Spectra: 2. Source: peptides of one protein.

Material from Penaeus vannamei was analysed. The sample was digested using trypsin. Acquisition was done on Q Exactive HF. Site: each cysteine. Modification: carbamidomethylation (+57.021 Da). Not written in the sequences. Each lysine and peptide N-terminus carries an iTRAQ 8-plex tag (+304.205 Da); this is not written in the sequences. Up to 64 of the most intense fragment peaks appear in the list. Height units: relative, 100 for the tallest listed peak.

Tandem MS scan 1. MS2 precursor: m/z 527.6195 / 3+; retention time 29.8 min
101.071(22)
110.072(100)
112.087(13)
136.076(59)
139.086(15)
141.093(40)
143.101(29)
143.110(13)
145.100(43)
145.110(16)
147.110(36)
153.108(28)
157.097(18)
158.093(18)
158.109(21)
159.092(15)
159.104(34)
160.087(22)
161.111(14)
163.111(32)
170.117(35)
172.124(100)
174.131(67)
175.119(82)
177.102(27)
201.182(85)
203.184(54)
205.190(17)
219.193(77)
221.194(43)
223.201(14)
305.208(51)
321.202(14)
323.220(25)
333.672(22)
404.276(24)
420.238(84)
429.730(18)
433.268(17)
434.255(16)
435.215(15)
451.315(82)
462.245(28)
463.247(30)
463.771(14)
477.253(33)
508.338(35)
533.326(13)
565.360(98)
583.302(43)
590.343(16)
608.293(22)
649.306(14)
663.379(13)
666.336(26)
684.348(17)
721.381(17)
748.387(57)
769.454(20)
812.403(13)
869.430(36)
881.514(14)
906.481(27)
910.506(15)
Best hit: DYTQGFGGK
Confidence: 99%
Not ruled out: n/a
Assignments:
- Q immonium, 101.071
- Y immonium, 136.076
- b_1, 420.238
- y_1, 451.315
- y_2, 508.338
- y_3, 565.360
- b_2, 583.302
- b_3-18, 666.336
- b_3, 684.348
- y_5, 769.454
- b_4, 812.403
- b_5, 869.430

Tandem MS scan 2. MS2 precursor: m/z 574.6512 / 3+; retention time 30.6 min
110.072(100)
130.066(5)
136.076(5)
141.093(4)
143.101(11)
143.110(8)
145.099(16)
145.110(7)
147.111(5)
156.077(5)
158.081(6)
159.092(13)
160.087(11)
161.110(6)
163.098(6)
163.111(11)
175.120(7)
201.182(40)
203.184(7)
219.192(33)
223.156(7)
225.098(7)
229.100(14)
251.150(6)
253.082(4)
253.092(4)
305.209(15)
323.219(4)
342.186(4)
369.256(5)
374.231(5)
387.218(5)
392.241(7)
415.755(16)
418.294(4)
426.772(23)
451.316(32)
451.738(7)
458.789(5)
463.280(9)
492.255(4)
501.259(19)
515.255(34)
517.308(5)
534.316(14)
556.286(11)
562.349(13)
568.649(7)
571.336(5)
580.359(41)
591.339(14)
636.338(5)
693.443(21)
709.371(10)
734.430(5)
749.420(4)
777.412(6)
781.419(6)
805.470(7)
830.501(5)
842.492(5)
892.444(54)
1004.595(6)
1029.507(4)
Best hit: SAAGWDHIEK
Confidence: 99%
Not ruled out: n/a
Assignments:
- H immonium, 110.072
- W immonium, 159.092
- internal HI-28, 223.156
- internal DH-28, 225.098
- internal HI, 251.150
- internal DH, 253.092
- tag ion, 305.209
- b_1, 392.241
- y_4^2+, 415.755
- y_1, 451.316
- b_2, 463.280
- b_7^2+, 515.255
- b_3, 534.316
- y_2-18, 562.349
- parent-18^3+, 568.649
- y_2, 580.359
- b_4, 591.339
- y_3, 693.443
- a_5, 749.420
- b_5, 777.412
- y_4, 830.501
- b_6, 892.444
- b_7, 1029.507

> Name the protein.
Putative src substrate cortactin-like isoform X1 (C7M84_000658, A0A3R7MES4).

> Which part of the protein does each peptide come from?
SAAGWDHIEK (584-593), DYTQGFGGK (750-758).

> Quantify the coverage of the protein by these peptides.
Coverage = 19/1154 residues = 2%.